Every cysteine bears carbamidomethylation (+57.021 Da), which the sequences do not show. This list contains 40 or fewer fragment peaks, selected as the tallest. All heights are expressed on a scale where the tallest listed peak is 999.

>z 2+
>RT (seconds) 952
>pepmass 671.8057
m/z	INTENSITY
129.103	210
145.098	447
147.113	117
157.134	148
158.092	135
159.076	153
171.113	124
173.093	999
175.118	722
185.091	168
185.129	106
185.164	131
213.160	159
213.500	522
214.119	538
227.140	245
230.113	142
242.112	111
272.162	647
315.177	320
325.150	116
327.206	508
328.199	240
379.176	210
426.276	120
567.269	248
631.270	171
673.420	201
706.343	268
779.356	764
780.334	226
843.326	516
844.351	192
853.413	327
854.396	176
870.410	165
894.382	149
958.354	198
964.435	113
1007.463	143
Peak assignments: 175.118 = y1 +R; 379.176 = y3 +GM(ox); 631.270 = y5 +HD; 843.326 = y7 +PD; 958.354 = y8 +D; 173.093 = b2 +TA; 272.162 = b3 +V; 964.435 = b9; 158.092 = y1-NH3; 315.177 = y3-CH4SO; 145.098 = a2
Top candidate: TAVLDPDHDGM(ox)R
Certainty: 99%
Other contenders: none close
Modifications: oxidation on M11; Formula: C54H87N17O21S; Explained intensity: 40%; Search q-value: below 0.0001; Protein's organism: Mycobacterium tuberculosis; Neutral mass: 1341.597 Da; Stretches of unproven order: T1-A2, P6-D7, H8-D9, G10-M11

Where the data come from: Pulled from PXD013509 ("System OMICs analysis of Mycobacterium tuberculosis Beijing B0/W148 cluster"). Origin (species): Mycobacterium tuberculosis. Recorded for this sample: material: cells; medium: Middlebrook 7H9 with OADC; extract: whole-cell lysate, in-gel trypsin digest. Digested with trypsin. Acquisition was done on Q Exactive.